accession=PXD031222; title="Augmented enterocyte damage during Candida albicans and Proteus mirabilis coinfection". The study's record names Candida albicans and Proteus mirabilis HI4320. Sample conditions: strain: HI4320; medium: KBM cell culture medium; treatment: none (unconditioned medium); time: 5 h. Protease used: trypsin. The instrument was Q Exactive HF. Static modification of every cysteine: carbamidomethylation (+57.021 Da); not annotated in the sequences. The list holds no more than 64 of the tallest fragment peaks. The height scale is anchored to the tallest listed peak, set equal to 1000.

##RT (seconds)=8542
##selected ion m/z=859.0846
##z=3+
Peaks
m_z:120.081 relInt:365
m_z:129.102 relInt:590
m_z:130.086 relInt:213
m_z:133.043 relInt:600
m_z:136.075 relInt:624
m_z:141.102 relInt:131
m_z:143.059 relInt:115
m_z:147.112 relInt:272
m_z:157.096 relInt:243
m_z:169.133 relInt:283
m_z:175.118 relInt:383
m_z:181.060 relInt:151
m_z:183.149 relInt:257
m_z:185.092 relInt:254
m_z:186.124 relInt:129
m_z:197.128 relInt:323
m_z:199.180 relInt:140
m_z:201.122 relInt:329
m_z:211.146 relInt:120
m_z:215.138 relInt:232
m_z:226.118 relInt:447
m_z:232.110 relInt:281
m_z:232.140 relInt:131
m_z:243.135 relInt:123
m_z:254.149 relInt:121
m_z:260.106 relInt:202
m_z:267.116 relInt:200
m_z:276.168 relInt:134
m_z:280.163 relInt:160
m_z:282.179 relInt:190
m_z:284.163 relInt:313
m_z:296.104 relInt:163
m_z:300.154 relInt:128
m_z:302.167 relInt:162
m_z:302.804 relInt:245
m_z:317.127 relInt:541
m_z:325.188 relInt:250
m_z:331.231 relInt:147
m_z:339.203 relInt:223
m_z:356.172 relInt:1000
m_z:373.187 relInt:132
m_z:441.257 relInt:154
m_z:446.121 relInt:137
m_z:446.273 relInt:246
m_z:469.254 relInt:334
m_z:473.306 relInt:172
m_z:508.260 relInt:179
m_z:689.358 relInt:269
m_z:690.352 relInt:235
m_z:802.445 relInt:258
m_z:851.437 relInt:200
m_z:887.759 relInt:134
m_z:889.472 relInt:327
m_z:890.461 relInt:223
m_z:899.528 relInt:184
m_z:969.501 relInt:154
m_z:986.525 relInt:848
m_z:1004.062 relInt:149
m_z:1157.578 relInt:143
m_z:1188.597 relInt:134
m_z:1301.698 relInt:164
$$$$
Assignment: FAHIPVELGMCYGNPSLNEGLTR (fairly high, 90%)
Chemical formula: C113H175N31O34S2; Precursor mass error: -1.5 ppm; Share of listed intensity explained: 39%; Bonds covered: 10 of 22; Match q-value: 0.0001; Protein: Ferrochelatase (hemH, B4F1Q1); Taxon: Proteus mirabilis
Interpreted peaks: 175.118: y1, 276.168: y2, 446.273: y4, 689.358: y6, 802.445: y7, 889.472: y8, 986.525: y9, 1157.578: y11, 356.172: b3, 469.254: b4, 186.124: y3-H2O 2+, 969.501: y9-NH3, 441.257: a4, 300.154: internal ELG, 120.081: Imm-F, 133.043: Imm-C(cam), 136.075: Imm-Y